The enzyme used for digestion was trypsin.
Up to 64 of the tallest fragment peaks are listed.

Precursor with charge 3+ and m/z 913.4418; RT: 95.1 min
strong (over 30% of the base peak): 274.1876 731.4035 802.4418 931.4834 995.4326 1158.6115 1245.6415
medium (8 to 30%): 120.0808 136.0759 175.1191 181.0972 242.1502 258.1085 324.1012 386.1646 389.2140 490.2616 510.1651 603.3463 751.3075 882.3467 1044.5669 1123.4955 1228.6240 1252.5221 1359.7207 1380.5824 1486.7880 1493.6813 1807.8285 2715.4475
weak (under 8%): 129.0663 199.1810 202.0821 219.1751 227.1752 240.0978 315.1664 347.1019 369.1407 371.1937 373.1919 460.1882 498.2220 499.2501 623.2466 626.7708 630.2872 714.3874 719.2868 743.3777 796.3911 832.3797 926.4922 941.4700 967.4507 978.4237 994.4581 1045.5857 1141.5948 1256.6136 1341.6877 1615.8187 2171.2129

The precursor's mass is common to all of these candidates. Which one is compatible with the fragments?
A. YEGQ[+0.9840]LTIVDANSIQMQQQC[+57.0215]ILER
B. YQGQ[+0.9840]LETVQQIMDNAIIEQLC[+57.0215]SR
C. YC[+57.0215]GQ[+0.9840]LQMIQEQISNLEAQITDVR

C = YC[+57.0215]GQ[+0.9840]LQMIQEQISNLEAQITDVR.

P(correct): 0.95
Assignments: 1245.6415 is y11, 931.4834 is y8, 802.4418 is y7, 274.1876 is y2, 995.4326 is b8, 1158.6115 is y10, 731.4035 is y6, 882.3467 is b7, 490.2616 is y4, 1044.5669 is y9, 603.3463 is y5, 751.3075 is b6, 1380.5824 is b11, 1123.4955 is b9, 258.1085 is QE internal, 1807.8285 is b15, 175.1191 is y1, 136.0759 is Y immonium, 324.1012 is b2, 1493.6813 is b12, 510.1651 is b4, 1228.6240 is y11-NH3, 389.2140 is y3, 242.1502 is LQ internal, 1486.7880 is y13, 386.1646 is QEQ internal, 1252.5221 is b10, 240.0978 is QE-H2O internal, 202.0821 is SN internal, 347.1019 is C[+57.0215]GQ[+0.9840] internal, 623.2466 is b5, 499.2501 is IQEQ internal, 373.1919 is LQM internal, 1615.8187 is y14, 460.1882 is C[+57.0215]GQ[+0.9840]L internal, 315.1664 is ISN internal, 371.1937 is Q[+0.9840]LQ internal, 1341.6877 is y12-NH3